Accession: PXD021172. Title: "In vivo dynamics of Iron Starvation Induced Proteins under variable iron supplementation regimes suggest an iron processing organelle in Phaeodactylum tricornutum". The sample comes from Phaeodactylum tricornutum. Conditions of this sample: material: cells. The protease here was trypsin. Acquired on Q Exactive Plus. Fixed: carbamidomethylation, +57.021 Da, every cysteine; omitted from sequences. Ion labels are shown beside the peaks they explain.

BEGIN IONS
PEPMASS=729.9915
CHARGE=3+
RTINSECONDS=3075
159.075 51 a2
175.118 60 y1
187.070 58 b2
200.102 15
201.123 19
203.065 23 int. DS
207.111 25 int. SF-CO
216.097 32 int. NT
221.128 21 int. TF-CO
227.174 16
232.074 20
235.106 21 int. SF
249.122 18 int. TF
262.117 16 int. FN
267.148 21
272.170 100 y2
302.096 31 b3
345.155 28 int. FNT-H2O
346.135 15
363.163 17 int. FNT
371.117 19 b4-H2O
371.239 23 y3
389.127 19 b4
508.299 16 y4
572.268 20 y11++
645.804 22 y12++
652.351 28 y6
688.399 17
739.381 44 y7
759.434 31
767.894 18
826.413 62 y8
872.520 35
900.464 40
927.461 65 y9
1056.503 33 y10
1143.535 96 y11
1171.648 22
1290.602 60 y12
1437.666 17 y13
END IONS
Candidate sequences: {"ADDSFNTFFSETSSGSHVPR": "very strong"}
Modified residues: none; Share of listed intensity explained: 79%; Backbone bonds with an ion: 15 of 19; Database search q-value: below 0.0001; Residues the ladder does not order: A1-D2, F5-T7, G15-S16